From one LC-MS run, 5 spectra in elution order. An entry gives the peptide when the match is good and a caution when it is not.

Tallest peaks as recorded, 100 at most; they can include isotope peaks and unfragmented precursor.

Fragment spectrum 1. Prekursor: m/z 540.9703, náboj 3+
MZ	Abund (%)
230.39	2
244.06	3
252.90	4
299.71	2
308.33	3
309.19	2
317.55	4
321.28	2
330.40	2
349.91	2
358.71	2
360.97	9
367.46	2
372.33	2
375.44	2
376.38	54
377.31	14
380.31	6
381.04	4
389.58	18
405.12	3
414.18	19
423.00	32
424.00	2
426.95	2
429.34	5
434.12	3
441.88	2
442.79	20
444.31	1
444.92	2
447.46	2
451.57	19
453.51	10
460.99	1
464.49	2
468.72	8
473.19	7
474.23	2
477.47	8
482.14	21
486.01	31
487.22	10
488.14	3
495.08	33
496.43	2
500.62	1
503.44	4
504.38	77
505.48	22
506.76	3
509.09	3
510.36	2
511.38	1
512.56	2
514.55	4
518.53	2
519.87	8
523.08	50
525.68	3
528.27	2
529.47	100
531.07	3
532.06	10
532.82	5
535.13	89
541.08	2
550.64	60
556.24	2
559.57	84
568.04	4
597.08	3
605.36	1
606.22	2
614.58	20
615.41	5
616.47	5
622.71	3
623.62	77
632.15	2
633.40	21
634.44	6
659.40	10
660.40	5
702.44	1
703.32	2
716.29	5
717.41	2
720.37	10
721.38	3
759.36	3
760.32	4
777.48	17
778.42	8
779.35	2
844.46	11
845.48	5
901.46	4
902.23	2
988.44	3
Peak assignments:
- y1, 376.38
- y2, 504.38
- y3, 633.40
- y4, 720.37
- y4^2+, 360.97
- y5, 777.48
- y5^2+, 389.58
- y6^2+, 453.51
- y7^2+, 482.14
- b2, 429.34
- b4, 659.40
- b6, 844.46
- b6^2+, 423.00
- b7, 901.46
- b7^2+, 451.57
- b8^2+, 495.08
- b9^2+, 559.57
- b10^2+, 623.62
- b8-H2O^2+, 486.01
- b10-H2O^2+, 614.58
- p-H2O^3+, 535.13
- y1 13C, 377.31
- y2 13C, 505.48
- y3 13C, 634.44
- b4 13C, 660.40
- y4 13C, 721.38
- y5 13C, 778.42
- b6 13C, 845.48
Best hit: K[TMT6plex]ATEGQGSEQK[TMT6plex] [80%] or [TMT6plex]-KATEGQGSEQK[TMT6plex] [15%]
These differ only in where the modification sits.
Species: Bos taurus

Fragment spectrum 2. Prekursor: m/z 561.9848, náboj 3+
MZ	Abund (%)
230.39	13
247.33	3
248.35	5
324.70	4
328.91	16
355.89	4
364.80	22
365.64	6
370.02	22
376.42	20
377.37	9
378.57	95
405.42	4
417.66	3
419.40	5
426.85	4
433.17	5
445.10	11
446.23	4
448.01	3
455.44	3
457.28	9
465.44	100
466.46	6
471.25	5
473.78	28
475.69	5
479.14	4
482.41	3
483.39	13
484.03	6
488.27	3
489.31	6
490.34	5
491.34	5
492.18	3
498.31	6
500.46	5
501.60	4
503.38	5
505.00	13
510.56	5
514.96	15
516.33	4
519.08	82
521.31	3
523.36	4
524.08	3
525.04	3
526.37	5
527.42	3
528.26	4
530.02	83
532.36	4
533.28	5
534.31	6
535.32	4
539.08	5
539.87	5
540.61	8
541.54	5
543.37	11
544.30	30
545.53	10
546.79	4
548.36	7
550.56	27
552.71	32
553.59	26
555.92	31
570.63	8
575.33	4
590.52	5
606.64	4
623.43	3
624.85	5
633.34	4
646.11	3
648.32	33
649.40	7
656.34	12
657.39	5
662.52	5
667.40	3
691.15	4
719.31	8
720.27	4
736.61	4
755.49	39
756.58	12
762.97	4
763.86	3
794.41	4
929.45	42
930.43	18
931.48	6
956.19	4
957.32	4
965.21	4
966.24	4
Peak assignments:
- y5, 648.32
- y6, 719.31
- y8, 929.45
- y8^2+, 465.44
- y9^2+, 514.96
- b2, 457.28
- b4, 656.34
- b4^2+, 328.91
- b5^2+, 378.57
- b7^2+, 483.39
- b8^2+, 519.08
- b5 or b12^2+, 755.49
- p-H2O^3+, 555.92
- y5 13C, 649.40
- b4 13C, 657.39
- y6 13C, 720.27
- y8 13C, 930.43
Best hit: K[TMT6plex]VAQVPLAPEC[Carbamidomethyl]SR [70%]

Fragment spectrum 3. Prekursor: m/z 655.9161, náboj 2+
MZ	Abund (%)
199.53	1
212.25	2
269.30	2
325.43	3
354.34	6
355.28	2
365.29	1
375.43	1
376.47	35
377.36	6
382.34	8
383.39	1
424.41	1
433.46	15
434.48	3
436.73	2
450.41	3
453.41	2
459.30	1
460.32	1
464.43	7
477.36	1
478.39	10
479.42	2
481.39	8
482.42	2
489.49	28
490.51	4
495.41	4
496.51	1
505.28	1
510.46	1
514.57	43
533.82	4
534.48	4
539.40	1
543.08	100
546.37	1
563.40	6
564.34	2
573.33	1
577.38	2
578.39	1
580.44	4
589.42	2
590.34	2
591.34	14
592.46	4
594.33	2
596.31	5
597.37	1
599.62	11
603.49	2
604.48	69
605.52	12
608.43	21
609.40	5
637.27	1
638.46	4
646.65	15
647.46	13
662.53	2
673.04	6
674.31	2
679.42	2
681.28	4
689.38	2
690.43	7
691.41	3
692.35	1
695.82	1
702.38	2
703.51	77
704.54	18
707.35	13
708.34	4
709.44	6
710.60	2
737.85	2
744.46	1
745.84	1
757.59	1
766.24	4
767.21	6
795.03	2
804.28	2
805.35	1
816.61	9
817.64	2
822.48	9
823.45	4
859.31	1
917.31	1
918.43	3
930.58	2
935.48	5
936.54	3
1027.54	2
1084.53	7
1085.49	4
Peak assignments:
- y1, 376.47
- y2, 489.49
- y3, 604.48
- y4, 703.51
- y5, 816.61
- y6, 930.58
- y7^2+, 514.57
- y8^2+, 543.08
- y9^2+, 599.62
- b5, 495.41
- b6, 608.43
- b7, 707.35
- b8, 822.48
- b9, 935.48
- b5-NH3, 478.39
- b6-NH3, 591.34
- b7-NH3, 690.43
- a6, 580.44
- y1 13C, 377.36
- b5-NH3 13C, 479.42
- y2 13C, 490.51
- b5 13C, 496.51
- b6-NH3 13C, 592.46
- y3 13C, 605.52
- b6 13C, 609.40
- b7-NH3 13C, 691.41
- y4 13C, 704.54
- b7 13C, 708.34
- y5 13C, 817.64
- b8 13C, 823.45
- b9 13C, 936.54
Best hit: LLGPNIVDLK[TMT6plex] [99%]
PTMs: a TMT 6/10/11-plex tag on K10 | Elemental formula: C58[13C]4H108N13[15N]O16 | Species: Mus musculus

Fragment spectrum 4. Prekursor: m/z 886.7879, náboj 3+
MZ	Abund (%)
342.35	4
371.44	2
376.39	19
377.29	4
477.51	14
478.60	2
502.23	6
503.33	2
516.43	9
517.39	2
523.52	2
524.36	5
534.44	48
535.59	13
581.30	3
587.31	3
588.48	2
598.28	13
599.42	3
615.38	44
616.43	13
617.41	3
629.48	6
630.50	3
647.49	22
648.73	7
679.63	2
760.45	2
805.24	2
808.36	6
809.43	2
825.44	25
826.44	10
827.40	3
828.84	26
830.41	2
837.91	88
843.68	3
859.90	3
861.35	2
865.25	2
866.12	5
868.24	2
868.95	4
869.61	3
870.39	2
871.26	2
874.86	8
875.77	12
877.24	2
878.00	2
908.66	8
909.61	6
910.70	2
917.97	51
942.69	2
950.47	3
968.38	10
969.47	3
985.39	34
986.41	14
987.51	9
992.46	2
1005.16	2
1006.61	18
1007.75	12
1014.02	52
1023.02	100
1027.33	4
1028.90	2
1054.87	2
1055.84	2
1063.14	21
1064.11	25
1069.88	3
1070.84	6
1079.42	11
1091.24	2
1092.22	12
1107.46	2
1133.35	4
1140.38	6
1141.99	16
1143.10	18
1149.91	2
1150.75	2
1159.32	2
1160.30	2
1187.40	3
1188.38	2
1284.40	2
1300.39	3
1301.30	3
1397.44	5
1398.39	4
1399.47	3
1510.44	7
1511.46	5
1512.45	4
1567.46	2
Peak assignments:
- y1, 376.39
- y2, 477.51
- y3, 534.44
- y4, 647.49
- y13^2+, 837.91
- y14^2+, 917.97
- y16^2+, 1023.02
- y17^2+, 1079.42
- b3, 342.35
- b4, 502.23
- b5, 615.38
- b7, 825.44
- b8, 985.39
- b17^2+, 1006.61
- b18^2+, 1063.14
- b20^2+, 1141.99
- y3-H2O, 516.43
- y4-H2O, 629.48
- b5-NH3, 598.28
- y1 13C, 377.29
- y2 13C, 478.60
- b4 13C, 503.33
- y3 13C, 535.59
- b5-NH3 13C, 599.42
- b5 13C, 616.43
- b7 13C, 826.44
- b8 13C, 986.41
Best hit: NNLC[Carbamidomethyl]LPIC[Carbamidomethyl]PPNIESM[Oxidation]EILGTK[TMT6plex] [85%] or NNLC[Carbamidomethyl]LPIC[Carbamidomethyl]PP[Oxidation]NIESMEILGTK[TMT6plex] [5%] or NNLC[Carbamidomethyl]LPIC[Carbamidomethyl]P[Oxidation]PNIESMEILGTK[TMT6plex] [5%]
These differ only in where the modification sits.
PTMs: carbamidomethylation on C4, carbamidomethylation on C8, oxidation on M15 and a TMT 6/10/11-plex tag on K21 | Elemental formula: C111[13C]4H193N28[15N]O36S3 | Species: Mus musculus

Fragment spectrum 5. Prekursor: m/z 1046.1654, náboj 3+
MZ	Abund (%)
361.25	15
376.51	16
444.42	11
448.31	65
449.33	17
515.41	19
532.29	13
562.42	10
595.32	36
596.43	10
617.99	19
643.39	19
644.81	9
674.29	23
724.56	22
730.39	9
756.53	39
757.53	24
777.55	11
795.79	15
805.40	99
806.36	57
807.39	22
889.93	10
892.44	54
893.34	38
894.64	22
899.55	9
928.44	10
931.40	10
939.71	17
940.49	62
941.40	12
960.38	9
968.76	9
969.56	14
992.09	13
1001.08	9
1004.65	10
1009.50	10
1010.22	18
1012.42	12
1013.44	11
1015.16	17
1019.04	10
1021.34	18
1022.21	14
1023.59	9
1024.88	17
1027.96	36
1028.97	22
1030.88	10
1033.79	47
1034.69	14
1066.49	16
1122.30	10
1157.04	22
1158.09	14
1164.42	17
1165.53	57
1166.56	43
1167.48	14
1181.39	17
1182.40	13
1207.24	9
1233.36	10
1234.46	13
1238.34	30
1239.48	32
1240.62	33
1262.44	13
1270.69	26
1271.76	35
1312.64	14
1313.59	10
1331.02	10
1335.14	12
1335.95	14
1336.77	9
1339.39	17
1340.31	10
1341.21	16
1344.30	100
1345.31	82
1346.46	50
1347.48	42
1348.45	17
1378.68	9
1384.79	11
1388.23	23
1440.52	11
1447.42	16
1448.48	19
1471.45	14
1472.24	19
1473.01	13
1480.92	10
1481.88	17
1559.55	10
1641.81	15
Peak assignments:
- y2, 361.25
- y3, 448.31
- y4, 595.32
- y6, 805.40
- y7, 892.44
- y8, 1021.34
- y9, 1181.39
- y10, 1238.34
- y11, 1339.39
- y12, 1440.52
- b2, 444.42
- b3, 515.41
- b4, 643.39
- b5, 756.53
- b7, 928.44
- b19^2+, 1122.30
- b20^2+, 1165.53
- b22^2+, 1270.69
- b23^2+, 1344.30
- b25^2+, 1480.92
- y3 13C, 449.33
- y4 13C, 596.43
- b5 13C, 757.53
- y6 13C, 806.36
- y7 13C, 893.34
- y8 13C, 1022.21
- y9 13C, 1182.40
- y11 13C, 1340.31
Best hit: [TMT6plex]-TIAQIGDSM[Oxidation]ALTC[Carbamidomethyl]STTGC[Carbamidomethyl]ESPLFSWR at M+2 [99%]
PTMs: a TMT 6/10/11-plex tag on the N-terminus, oxidation on M9, carbamidomethylation on C13 and carbamidomethylation on C18 | Elemental formula: C130[13C]4H213N34[15N]O45S3

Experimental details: The sample was sourced from Mus musculus. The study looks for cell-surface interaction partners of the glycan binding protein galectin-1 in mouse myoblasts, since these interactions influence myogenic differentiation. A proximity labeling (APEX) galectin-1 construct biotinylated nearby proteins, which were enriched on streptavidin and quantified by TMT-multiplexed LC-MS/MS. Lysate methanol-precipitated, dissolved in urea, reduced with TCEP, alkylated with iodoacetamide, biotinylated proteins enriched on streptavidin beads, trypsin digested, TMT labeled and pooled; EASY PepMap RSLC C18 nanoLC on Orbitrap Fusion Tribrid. Conditions of this sample: strain: C2C12; material: myoblast cells; treatment: APEX-galectin-1 proximity labeling; extract: streptavidin enrichment of biotinylated proteins. Proteins were digested with trypsin. Instrument: Orbitrap Fusion; fragmentation: CID. Fragment masses are of low resolution, good to about 0.5 m/z.